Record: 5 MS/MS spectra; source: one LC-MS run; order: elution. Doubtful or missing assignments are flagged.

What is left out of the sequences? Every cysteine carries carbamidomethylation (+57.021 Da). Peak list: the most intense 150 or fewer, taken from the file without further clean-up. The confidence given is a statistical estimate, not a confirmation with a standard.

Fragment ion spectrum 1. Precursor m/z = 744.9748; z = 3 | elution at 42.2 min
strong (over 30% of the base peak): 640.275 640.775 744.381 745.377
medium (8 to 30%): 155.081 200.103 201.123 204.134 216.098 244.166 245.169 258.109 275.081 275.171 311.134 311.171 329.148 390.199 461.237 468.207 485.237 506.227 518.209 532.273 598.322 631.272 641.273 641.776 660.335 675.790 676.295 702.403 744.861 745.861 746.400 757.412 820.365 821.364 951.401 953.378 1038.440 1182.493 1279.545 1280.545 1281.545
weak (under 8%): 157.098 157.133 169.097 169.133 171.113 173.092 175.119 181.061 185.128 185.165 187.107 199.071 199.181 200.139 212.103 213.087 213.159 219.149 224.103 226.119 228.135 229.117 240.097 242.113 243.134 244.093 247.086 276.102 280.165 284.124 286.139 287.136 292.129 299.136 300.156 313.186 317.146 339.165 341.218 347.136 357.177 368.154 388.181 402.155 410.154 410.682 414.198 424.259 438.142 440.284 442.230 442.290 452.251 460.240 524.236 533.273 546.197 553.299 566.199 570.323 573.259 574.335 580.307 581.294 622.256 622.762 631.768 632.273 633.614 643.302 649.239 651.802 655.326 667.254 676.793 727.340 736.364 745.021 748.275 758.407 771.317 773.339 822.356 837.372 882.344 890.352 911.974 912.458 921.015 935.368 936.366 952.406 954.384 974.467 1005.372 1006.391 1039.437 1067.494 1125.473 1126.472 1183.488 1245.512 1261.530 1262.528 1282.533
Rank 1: GGCYQTSQAPGSSMCQAADAGK isolated at M+1
Conf.: 0.99
Share of listed intensity explained: 41%
Taxon: Giardia intestinalis
Peak annotations:
ion	m/z
y2+	204.134
y3+	275.171
y4+	390.199
y5+	461.237
y6+	532.273
y7+	660.335
y8+	820.365
y8++	410.682
y9+	951.401
y10+	1038.440
y11+	1125.473
y12+	1182.493
y13+	1279.545
y13++	640.275
y14++	675.790
b3+	275.081
b4+	438.142
b5+	566.199
b6+	667.254
b8+	882.344
b9+	953.378
y2-NH3+	187.107
y7-NH3+	643.302
y13-H2O+	1261.530
y13-NH3+	1262.528
y13-H2O++	631.272
b6-H2O+	649.239
b9-H2O+	935.368
a3+	247.086
internal PGS-H2O	224.103
internal APG	226.119
internal PGS	242.113
internal DAG	244.093
internal AAD	258.109
internal SQA	287.136
internal QTS-H2O	299.136
internal QTS	317.146
internal PGSS	329.148
internal TSQA	388.181
y6+ isotope	533.273
y13-H2O++ isotope	631.768
y13-H2O++ 2nd isotope	632.273
y13++ isotope	640.775
y13++ 2nd isotope	641.273
y13++ 3rd isotope	641.776
y14++ isotope	676.295
y14++ 2nd isotope	676.793
y8+ isotope	821.364
b9-H2O+ isotope	936.366
y9+ isotope	952.406
b9+ isotope	954.384
y10+ isotope	1039.437
y11+ isotope	1126.472
y12+ isotope	1183.488
y13+ isotope	1280.545
y13+ 2nd isotope	1281.545

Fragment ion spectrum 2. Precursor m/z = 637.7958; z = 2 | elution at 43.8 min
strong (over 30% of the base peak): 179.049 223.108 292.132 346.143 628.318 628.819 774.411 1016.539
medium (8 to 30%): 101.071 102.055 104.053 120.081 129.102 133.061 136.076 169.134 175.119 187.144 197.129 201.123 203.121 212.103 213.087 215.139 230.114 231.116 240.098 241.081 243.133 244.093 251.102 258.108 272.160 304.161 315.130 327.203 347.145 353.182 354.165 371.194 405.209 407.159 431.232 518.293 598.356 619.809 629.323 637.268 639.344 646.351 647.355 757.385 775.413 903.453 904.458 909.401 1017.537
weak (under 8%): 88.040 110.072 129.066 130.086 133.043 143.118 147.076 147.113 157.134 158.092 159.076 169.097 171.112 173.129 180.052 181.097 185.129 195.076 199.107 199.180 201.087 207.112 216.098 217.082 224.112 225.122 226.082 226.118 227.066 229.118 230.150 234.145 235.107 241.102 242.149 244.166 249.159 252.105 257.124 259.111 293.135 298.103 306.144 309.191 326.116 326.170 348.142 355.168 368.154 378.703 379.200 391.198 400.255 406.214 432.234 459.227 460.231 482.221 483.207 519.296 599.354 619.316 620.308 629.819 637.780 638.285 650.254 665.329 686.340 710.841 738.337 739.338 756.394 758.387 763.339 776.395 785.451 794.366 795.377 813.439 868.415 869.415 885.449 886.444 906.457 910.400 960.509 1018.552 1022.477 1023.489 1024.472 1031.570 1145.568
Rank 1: SYLDECATVSK isolated at M+2
Conf.: 0.80
Peak annotations:
ion	m/z
y1+	147.113
y2+	234.145
y6+	665.329
y7+	794.366
y8+	909.401
y9+	1022.477
b2+	251.102
y1-H2O+	129.102
y1-NH3+	130.086
a2+	223.108
immonium D	88.040
immonium E	102.055
immonium C(cam)	133.043
immonium Y	136.076
a2+ isotope	224.112
b2+ isotope	252.105
y8+ isotope	910.400
y9+ isotope	1023.489

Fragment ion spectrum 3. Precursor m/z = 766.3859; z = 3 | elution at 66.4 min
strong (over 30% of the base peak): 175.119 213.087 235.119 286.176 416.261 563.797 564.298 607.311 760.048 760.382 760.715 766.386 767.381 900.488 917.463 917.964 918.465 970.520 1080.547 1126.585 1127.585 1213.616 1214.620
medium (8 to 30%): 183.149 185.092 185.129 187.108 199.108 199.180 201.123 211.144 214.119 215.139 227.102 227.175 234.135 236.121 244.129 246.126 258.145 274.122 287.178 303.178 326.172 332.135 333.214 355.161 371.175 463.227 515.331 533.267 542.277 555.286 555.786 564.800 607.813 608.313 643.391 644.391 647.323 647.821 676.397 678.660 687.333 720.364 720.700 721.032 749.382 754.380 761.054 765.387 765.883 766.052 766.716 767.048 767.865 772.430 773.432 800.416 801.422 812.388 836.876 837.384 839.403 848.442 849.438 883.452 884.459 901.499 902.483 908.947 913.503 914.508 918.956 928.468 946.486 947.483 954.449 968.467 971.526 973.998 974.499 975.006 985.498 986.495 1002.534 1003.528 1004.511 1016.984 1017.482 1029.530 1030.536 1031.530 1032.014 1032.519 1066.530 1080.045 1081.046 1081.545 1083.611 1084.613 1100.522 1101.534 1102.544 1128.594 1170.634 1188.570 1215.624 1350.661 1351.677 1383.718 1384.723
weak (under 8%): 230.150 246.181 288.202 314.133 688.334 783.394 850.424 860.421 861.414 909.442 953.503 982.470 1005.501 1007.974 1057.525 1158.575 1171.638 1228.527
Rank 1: HPDIPICIHLDHGDTLESVK isolated at M+1
Conf.: 0.99
Share of listed intensity explained: 46%
Taxon: Giardia intestinalis
Peak annotations:
ion	m/z
y2+	246.181
y3+	333.214
y6+	676.397
y8+	848.442
y9+	985.498
y10+	1100.522
y11+	1213.616
y11++	607.311
y12+	1350.661
y14++	812.388
y16++	917.463
y17++	973.998
y18++	1031.530
y19++	1080.045
y19+++	720.364
b2+	235.119
b4+	463.227
b8+	946.486
b9++	542.277
b15++	861.414
b17++	982.470
y9-NH3+	968.467
y15-NH3++	860.421
b3-H2O+	332.135
b8-H2O+	928.468
b9-H2O++	533.267
b11-H2O++	647.323
b16-H2O++	908.947
b18-H2O++	1016.984
b19-H2O++	1066.530
p-H2O+++	760.048
p+++	766.052
internal PDI	326.172
internal PIC	371.175
b2+ isotope	236.121
y11++ isotope	607.813
y11++ 2nd isotope	608.313
b11-H2O++ isotope	647.821
y19+++ isotope	720.700
y19+++ 2nd isotope	721.032
p-H2O+++ isotope	760.382
p-H2O+++ 2nd isotope	760.715
p-H2O+++ 3rd isotope	761.054
p+++ isotope	766.386
p+++ 2nd isotope	766.716
p+++ 3rd isotope	767.048
b16-H2O++ isotope	909.442
y16++ isotope	917.964
y16++ 2nd isotope	918.465
b8+ isotope	947.483
y17++ isotope	974.499
y17++ 2nd isotope	975.006
y9+ isotope	986.495
b18-H2O++ isotope	1017.482
y19++ isotope	1080.547
y19++ 2nd isotope	1081.046
y19++ 3rd isotope	1081.545
y10+ isotope	1101.534
y10+ 2nd isotope	1102.544
y11+ isotope	1214.620
y11+ 2nd isotope	1215.624

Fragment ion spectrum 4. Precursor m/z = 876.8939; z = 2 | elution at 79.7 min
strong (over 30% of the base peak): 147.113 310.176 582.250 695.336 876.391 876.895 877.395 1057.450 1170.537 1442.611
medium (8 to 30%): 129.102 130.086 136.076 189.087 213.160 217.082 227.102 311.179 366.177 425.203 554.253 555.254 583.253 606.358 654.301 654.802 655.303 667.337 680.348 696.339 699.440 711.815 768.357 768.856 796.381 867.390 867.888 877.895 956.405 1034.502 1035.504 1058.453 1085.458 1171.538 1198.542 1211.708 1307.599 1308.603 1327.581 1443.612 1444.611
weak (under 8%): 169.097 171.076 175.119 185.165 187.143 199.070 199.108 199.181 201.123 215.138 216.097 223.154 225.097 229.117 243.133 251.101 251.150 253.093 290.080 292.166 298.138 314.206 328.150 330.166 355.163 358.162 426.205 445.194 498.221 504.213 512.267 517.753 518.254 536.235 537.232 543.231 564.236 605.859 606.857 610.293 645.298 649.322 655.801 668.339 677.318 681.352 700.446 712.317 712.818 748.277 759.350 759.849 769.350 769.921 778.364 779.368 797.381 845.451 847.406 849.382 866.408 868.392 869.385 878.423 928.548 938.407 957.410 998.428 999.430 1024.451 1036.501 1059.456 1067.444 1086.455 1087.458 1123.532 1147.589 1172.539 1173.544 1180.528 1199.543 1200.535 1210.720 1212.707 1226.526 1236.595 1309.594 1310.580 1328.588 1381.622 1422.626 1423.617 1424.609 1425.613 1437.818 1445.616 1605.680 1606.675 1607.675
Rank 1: SELDHLTCELEDYK isolated at M+1
Conf.: 0.99
Share of listed intensity explained: 77%
Taxon: Giardia intestinalis
Peak annotations:
ion	m/z
y1+	147.113
y2+	310.176
y3+	425.203
y5+	667.337
y8+	1057.450
y9+	1170.537
y10+	1307.599
y10++	654.301
y11+	1422.626
y11++	711.815
y12++	768.357
b2+	217.082
b3+	330.166
b4+	445.194
b5+	582.250
b6+	695.336
b7+	796.381
b9+	1085.458
b9++	543.231
b10+	1198.542
b11+	1327.581
b12+	1442.611
b13+	1605.680
y1-H2O+	129.102
y1-NH3+	130.086
y2-H2O+	292.166
y4-H2O+	536.235
y5-H2O+	649.322
y10-H2O++	645.298
y12-H2O++	759.350
b2-H2O+	199.070
b5-H2O+	564.236
b8-H2O+	938.407
b9-H2O+	1067.444
b10-H2O+	1180.528
b12-H2O+	1424.609
a2+	189.087
p-H2O++	867.390
p++	876.391
internal LT-CO	187.143
internal LD-CO	201.123
internal LT	215.138
internal HL-CO	223.154
internal DH-CO	225.097
internal LD	229.117
internal EL	243.133
internal HL	251.150
internal DH	253.093
internal CE	290.080
internal ELD	358.162
internal LDH	366.177
internal LTCE	504.213
immonium Y	136.076
y2+ isotope	311.179
y3+ isotope	426.205
b5+ isotope	583.253
y10++ isotope	654.802
y10++ 2nd isotope	655.303
y10++ 3rd isotope	655.801
y5+ isotope	668.339
b6+ isotope	696.339
y11++ isotope	712.317
y11++ 2nd isotope	712.818
y12-H2O++ isotope	759.849
y12++ isotope	768.856
b7+ isotope	797.381
p-H2O++ isotope	867.888
p-H2O++ 2nd isotope	868.392
p++ isotope	876.895
p++ 2nd isotope	877.395
p++ 3rd isotope	877.895
y8+ isotope	1058.453
y8+ 2nd isotope	1059.456
b9+ isotope	1086.455
b9+ 2nd isotope	1087.458
y9+ isotope	1171.538
y9+ 2nd isotope	1172.539
y9+ 3rd isotope	1173.544
b10+ isotope	1199.543
y10+ isotope	1308.603
b11+ isotope	1328.588
b12-H2O+ isotope	1425.613
b12+ isotope	1443.612
b12+ 2nd isotope	1444.611
b12+ 3rd isotope	1445.616
b13+ isotope	1606.675
b13+ 2nd isotope	1607.675

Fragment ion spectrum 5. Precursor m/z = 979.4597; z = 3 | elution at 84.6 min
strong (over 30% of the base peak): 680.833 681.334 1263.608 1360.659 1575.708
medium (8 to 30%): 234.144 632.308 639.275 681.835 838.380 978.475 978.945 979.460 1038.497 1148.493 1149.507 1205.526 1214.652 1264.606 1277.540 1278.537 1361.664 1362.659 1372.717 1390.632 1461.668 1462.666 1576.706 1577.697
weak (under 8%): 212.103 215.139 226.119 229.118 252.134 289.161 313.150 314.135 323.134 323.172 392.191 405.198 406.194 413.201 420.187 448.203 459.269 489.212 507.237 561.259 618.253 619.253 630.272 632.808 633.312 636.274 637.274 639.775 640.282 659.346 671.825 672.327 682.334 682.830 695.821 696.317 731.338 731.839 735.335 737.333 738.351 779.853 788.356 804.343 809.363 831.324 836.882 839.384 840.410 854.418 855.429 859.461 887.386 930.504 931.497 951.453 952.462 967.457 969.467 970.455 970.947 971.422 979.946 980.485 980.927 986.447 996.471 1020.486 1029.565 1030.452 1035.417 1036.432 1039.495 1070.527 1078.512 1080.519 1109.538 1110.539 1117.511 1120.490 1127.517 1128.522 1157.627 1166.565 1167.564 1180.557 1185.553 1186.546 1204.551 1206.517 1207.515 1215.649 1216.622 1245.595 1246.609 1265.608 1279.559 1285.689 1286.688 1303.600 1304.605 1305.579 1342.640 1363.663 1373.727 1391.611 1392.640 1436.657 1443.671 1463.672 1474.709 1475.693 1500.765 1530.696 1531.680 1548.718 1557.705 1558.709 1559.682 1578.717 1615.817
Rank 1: AGFDDTSHFGIELANPPGASITTETGDSK isolated at M+1
Conf.: 0.99
Share of listed intensity explained: 69%
Peak annotations:
ion	m/z
y2+	234.144
y4+	406.194
y5+	507.237
y6+	636.274
y7+	737.333
y8+	838.380
y9+	951.453
y10+	1038.497
y11+	1109.538
y12+	1166.565
y13+	1263.608
y13++	632.308
y14+	1360.659
y14++	680.833
y15+	1474.709
b8+	831.324
b10+	1035.417
b11+	1148.493
b12+	1277.540
b12++	639.275
b13+	1390.632
b13++	695.821
b14+	1461.668
b14++	731.338
b15+	1575.708
b15++	788.356
b16++	836.882
y10-H2O+	1020.486
y13-H2O+	1245.595
y14-H2O+	1342.640
y14-H2O++	671.825
b12-H2O++	630.272
b14-H2O+	1443.671
b15-H2O+	1557.705
b15-NH3++	779.853
internal NP	212.103
internal IT	215.139
internal PGA	226.119
internal PPG	252.134
internal PGAS	313.150
internal PPGA	323.172
y13++ isotope	632.808
y13++ 2nd isotope	633.312
y6+ isotope	637.274
b12++ isotope	639.775
b12++ 2nd isotope	640.282
y14-H2O++ isotope	672.327
y14++ isotope	681.334
y14++ 2nd isotope	681.835
y14++ 3rd isotope	682.334
b13++ isotope	696.317
b14++ isotope	731.839
y8+ isotope	839.384
y9+ isotope	952.462
y10+ isotope	1039.495
y11+ isotope	1110.539
y12+ isotope	1167.564
y13+ isotope	1264.606
y13+ 2nd isotope	1265.608
b12+ isotope	1278.537
y14+ isotope	1361.664
y14+ 2nd isotope	1362.659
y14+ 3rd isotope	1363.663
b14+ isotope	1462.666
b14+ 2nd isotope	1463.672
b15-H2O+ isotope	1558.709
b15+ isotope	1576.706
b15+ 2nd isotope	1577.697

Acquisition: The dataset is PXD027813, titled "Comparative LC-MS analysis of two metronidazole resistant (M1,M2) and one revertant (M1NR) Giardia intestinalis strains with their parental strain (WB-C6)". Origin (species): Giardia lamblia ATCC 50803. Trophozoites grown to 80% confluence in TYI-S-33, PBS-washed pellets lysed in octyl glucopyranoside/6 M urea, reduced, alkylated, on-filter trypsin digest; label-free 150 min C18 reversed-phase gradient on Q Exactive Plus Orbitrap. Conditions of this sample: material: trophozoite cells; medium: TYI-S-33; strain: WB-C6; genotype: parental, metronidazole sensitive. Enzyme used for proteolysis: trypsin. Instrument and fragmentation method: Q Exactive Plus, HCD.